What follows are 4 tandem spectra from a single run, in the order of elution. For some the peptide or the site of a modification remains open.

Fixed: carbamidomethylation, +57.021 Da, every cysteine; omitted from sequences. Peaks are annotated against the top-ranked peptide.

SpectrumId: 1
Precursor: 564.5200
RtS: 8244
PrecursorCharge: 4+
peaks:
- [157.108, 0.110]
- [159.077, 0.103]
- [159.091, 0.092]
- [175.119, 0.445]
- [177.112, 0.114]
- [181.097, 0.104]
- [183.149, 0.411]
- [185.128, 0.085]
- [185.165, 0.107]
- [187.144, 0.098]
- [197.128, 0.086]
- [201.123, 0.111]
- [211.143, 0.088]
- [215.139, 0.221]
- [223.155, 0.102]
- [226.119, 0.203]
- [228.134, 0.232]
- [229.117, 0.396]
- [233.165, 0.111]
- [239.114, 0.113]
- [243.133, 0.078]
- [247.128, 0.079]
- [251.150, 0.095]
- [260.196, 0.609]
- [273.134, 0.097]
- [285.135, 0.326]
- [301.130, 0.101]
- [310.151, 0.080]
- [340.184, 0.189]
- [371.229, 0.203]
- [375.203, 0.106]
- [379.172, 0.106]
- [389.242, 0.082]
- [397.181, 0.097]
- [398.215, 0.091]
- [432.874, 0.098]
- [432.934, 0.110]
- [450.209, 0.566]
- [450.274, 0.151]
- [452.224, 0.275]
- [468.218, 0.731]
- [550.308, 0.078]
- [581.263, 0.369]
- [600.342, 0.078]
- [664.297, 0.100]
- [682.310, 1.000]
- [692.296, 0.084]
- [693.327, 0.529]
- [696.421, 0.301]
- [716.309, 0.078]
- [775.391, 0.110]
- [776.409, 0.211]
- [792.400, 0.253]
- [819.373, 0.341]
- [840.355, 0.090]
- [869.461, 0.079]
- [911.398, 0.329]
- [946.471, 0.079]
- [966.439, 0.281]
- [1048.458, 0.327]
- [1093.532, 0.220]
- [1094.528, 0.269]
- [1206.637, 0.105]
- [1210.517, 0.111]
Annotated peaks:
157.108  y1-H2O
175.119  y1
211.143  b2-NH3
340.184  b3-NH3
398.215  int LFH
452.224  y3
581.263  y4
600.342  b5-NH3
664.297  y5-H2O
682.310  y5
819.373  y6
966.439  y7
Candidate: KVELFHYQDGAFHTEYNR picked at isotope +1
Conf.: 50%
Competing matches: KVELFHYQ[Deamidated]DGAFHTEYNR (35%)
Deamidation and a 13C precursor both add about 1 Da.

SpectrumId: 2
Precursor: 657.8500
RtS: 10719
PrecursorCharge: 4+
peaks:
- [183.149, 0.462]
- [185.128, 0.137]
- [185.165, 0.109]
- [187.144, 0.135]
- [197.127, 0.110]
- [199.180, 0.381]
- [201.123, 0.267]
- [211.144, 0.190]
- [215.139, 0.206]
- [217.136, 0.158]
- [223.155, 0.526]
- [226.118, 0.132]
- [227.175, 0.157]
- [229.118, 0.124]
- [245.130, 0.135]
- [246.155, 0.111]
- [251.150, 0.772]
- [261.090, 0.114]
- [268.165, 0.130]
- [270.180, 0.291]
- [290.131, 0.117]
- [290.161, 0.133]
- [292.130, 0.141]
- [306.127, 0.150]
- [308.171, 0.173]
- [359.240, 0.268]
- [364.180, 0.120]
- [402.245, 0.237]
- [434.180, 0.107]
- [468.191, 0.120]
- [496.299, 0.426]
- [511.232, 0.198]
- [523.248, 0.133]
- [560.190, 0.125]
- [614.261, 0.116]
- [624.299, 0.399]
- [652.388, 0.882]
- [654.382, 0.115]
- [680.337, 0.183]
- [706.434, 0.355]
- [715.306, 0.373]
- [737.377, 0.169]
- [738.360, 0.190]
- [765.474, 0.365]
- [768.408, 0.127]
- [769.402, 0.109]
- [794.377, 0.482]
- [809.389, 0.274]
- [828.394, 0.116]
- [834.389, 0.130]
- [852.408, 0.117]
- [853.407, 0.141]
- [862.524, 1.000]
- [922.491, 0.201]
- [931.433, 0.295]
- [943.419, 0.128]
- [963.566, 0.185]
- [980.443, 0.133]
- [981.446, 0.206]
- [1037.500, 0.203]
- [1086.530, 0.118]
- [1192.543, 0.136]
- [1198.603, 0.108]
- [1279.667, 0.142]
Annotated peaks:
223.155  a2
246.155  y2
251.150  b2
268.165  int PLG
270.180  int LGV
359.240  y3
364.180  b3-H2O
496.299  y4
511.232  b4
652.388  y6
738.360  b6
765.474  y7
809.389  b7
862.524  y8
963.566  y9
1037.500  b9
Candidate: HLMELNALDKQ[Deamidated]EELTPLGVHLAR
Conf.: 85%
Competing matches: HLMELNALDKQEELTPLGVHLAR picked at isotope +1 (10%)
Deamidation and a 13C precursor both add about 1 Da.
Modifications: deamidation on Q11; Backbone bonds with an ion: 12 of 22

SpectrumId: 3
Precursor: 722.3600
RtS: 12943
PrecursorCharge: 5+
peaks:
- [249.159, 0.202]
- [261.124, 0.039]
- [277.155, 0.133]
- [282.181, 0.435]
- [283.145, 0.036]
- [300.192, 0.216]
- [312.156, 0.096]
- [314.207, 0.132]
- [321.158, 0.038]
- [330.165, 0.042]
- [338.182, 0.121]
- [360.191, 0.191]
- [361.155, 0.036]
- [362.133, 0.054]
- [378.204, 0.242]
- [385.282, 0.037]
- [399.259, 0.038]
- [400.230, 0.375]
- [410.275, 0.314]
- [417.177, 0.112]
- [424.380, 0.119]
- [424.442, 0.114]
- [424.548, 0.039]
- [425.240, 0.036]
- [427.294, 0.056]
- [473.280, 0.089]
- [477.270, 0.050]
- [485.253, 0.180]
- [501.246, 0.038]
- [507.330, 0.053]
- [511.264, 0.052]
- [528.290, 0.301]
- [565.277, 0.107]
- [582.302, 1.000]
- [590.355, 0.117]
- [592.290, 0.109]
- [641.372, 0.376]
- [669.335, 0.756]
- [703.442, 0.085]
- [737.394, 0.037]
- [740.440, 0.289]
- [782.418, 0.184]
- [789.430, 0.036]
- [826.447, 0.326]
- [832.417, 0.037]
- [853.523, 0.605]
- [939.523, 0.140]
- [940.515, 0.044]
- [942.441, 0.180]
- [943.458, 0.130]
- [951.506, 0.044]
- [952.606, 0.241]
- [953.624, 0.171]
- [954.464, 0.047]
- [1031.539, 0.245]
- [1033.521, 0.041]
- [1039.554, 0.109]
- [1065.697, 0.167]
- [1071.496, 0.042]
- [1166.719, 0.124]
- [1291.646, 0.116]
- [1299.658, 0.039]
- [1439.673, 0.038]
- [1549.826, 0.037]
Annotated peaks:
282.181  int PAL
283.145  y4-NH3++
321.158  y2-NH3
338.182  y2
361.155  int CIS
410.275  b4
417.177  int PFGD
485.253  y3
507.330  b5
565.277  y4-NH3
582.302  y4
669.335  y5
782.418  y6
826.447  b8
939.523  b9
942.441  y7
943.458  b17-NH3++
1071.496  y8
1439.673  y23-H2O++
Candidate: KPALPFGDLPMGYQHLHTQLQYECISPFYR picked at isotope +1
Conf.: 90%
Modifications: only the fixed ones; Backbone bonds with an ion: 11 of 29

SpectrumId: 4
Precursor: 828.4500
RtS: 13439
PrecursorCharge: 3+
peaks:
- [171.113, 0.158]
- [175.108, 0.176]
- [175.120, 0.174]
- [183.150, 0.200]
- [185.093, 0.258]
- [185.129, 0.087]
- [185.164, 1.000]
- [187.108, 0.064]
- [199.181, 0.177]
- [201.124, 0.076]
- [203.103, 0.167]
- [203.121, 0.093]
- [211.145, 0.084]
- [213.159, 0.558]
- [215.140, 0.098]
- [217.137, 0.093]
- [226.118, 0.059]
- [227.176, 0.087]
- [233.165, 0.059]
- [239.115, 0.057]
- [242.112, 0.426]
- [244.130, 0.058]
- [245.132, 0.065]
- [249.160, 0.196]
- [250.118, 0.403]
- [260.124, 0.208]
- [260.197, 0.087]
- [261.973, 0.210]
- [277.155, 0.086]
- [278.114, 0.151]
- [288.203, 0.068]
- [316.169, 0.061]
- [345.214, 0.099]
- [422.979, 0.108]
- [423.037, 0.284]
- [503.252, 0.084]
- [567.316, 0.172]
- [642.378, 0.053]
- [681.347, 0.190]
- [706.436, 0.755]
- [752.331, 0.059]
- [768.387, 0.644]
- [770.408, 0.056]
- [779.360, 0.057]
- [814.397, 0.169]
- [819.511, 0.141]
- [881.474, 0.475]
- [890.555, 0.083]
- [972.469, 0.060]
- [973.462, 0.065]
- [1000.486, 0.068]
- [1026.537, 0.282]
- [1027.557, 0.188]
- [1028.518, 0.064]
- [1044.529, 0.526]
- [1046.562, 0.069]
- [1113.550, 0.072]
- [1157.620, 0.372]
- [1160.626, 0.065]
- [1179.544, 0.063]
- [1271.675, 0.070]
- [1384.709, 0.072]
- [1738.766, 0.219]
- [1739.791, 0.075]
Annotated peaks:
185.164  a2
213.159  b2
260.197  y2
567.316  y5
642.378  b6
681.347  y6
768.387  y7
881.474  y8
1026.537  y9-H2O
1044.529  y9
1157.620  y10
Candidate: IVSVDKQQQWLLYLSNSGYLK picked at isotope +1
Conf.: 70%
Competing matches: IVSVDKQQQ[Deamidated]WLLYLSNSGYLK (10%); IVSVDKQQ[Deamidated]QWLLYLSNSGYLK (5%)

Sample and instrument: The sample derives from Homo sapiens. Conditions of this sample: method: SILAC spike-in standard, Q Exactive LC-MS/MS. Enzymatic digestion was performed using trypsin. Fragmentation: HCD.